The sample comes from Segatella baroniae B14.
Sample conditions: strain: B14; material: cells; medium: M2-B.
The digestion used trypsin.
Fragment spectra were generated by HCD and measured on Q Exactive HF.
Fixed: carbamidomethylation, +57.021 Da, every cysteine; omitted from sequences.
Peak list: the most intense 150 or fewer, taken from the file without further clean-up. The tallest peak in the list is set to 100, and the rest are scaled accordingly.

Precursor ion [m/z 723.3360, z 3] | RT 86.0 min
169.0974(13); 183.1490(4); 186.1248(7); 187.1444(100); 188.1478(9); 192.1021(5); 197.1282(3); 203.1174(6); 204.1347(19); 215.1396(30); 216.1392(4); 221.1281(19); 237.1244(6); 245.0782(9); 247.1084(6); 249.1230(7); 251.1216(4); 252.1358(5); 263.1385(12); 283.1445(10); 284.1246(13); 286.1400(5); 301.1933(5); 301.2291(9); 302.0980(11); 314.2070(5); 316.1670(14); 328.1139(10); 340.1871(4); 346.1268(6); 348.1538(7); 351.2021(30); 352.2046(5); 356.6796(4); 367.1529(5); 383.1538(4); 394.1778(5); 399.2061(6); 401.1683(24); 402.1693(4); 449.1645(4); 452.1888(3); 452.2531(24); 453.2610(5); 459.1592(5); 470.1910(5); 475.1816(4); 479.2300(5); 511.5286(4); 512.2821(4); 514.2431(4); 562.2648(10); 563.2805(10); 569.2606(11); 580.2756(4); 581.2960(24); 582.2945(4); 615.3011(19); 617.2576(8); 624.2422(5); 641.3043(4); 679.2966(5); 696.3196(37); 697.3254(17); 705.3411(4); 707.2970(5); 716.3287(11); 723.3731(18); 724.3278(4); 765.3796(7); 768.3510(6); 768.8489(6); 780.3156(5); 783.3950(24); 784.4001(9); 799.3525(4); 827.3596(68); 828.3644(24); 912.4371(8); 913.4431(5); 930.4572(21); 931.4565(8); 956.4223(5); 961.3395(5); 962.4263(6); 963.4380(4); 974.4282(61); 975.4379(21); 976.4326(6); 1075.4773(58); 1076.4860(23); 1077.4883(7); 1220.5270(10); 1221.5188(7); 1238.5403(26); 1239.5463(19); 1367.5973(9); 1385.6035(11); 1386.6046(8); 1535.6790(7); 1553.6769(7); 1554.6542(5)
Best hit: TIVGEDPAFYTFMDETFGK (prob. 0.99)
Modified residues: none
Elemental formula: C100H142N20O32S
Precursor mass error: +1.9 ppm
Matched intensity: 78%
Backbone bonds with an ion: 13 of 18
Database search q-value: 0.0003
Protein: Putative alkyl hydroperoxide reductase/ Thiol specific antioxidant/ Mal allergen (PBR_1814, D8DUR3)
Protein positions: 331-349
Observed mass: 2166.986 Da
Order taken from the database: T1-I2, G4-D6, P7-A8, G18-K19
Interpreted peaks: int PA (169.0974) | y2-H2O (186.1248) | a2 (187.1444) | a2 M+1 (188.1478) | b2-H2O (197.1282) | y2 (204.1347) | b2 (215.1396) | int TF-CO (221.1281) | int ED (245.0782) | int TF (249.1230) | int DPA (284.1246) | int VGE (286.1400) | int GED (302.0980) | b3 (314.2070) | int PAF (316.1670) | int DET-H2O (328.1139) | int DET (346.1268) | y3 (351.2021) | y3 M+1 (352.2046) | int VGED (401.1683) | int VGED M+1 (402.1693) | y4 (452.2531) | y4 M+1 (453.2610) | int PAFY (479.2300) | y5-H2O (563.2805) | int PAFYT (580.2756) | y5 (581.2960) | y5 M+1 (582.2945) | b6 (615.3011) | y6-NH3 (679.2966) | y6 (696.3196) | y6 M+1 (697.3254) | b8-H2O (765.3796) | y13-H2O++ (768.3510) | y13-NH3++ (768.8489) | b8 (783.3950) | b8 M+1 (784.4001) | y7 (827.3596) | y7 M+1 (828.3644) | b9-H2O (912.4371) | b9-H2O M+1 (913.4431) | b9 (930.4572) | b9 M+1 (931.4565) | y8-H2O (956.4223) | y8 (974.4282) | y8 M+1 (975.4379) | y8 M+2 (976.4326) | y9 (1075.4773) | y9 M+1 (1076.4860) | y9 M+2 (1077.4883) | y10-H2O (1220.5270) | y10 (1238.5403) | y10 M+1 (1239.5463) | y11-H2O (1367.5973) | y11 (1385.6035) | y11 M+1 (1386.6046) | y13-H2O (1535.6790)